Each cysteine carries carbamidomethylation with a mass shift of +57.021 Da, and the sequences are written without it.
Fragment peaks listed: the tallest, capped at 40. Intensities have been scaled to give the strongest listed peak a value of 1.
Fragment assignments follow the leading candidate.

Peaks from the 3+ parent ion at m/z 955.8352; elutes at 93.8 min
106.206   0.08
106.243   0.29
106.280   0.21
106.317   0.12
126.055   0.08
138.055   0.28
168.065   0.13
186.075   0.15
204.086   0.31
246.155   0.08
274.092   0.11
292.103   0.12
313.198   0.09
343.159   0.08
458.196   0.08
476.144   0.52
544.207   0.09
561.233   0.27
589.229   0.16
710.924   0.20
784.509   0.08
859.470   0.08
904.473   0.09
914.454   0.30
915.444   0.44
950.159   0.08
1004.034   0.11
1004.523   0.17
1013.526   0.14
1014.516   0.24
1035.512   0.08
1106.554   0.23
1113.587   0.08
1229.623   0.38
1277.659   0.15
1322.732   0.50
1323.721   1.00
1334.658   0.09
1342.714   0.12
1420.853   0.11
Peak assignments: [(246.16, "y2 +AR"), (859.47, "y8"), (313.20, "b3 +GVR"), (1004.03, "b18++"), (950.16, "parent-NH3+++")]
Peptide: GVRPPQNLVEQVASRPYDVLNSAEAR - 0.60
Precursor neutral mass: 2864.484 Da

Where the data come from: Enzyme used for proteolysis: trypsin. Mass spectrometer Orbitrap Exploris 480, fragmentation HCD.